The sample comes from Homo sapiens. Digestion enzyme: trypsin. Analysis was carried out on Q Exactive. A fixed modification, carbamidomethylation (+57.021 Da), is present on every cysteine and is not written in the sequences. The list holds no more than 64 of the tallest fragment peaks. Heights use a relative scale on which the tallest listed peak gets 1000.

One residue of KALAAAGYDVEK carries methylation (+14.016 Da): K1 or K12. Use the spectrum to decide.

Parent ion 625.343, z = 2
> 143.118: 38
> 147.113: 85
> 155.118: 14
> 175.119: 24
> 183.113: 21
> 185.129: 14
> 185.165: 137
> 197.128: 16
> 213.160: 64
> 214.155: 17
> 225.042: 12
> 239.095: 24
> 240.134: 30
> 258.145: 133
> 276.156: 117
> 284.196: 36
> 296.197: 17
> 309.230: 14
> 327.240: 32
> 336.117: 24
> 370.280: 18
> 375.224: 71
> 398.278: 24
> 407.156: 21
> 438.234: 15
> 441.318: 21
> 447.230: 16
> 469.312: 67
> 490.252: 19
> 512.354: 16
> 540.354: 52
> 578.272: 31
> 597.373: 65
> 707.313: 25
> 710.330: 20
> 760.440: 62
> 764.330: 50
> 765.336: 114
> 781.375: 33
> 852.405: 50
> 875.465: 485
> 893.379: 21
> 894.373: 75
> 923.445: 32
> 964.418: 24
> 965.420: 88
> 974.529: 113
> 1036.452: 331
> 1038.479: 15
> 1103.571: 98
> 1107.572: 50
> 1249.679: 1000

A modification at K1 accounts for y2 at 276.156, b9 at 875.465 and b10 at 974.529, whereas one at K12 does not. Modified at K1: K(+14.02)ALAAAGYDVEK.

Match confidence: strong, 90%
Assignments: 147.113: y1 +K, 276.156: y2 +E, 375.224: y3 +V, 490.252: y4 +D, 710.330: y6 +GY, 781.375: y7 +A, 852.405: y8 +A, 923.445: y9 +A, 1107.572: y11 +AL, 214.155: b2 +K(+14.02)A, 327.240: b3 +L, 398.278: b4 +A, 469.312: b5 +A, 540.354: b6 +A, 597.373: b7 +G, 760.440: b8 +Y, 875.465: b9 +D, 438.234: b9^2+, 974.529: b10 +V, 1103.571: b11 +E, 258.145: y2-H2O, 197.128: b2-NH3, 309.230: b3-H2O, 370.280: a4, 441.318: a5, 512.354: a6, 1249.679: precursor, 185.129: AL internal, 336.117: GYD internal, 407.156: AGYD internal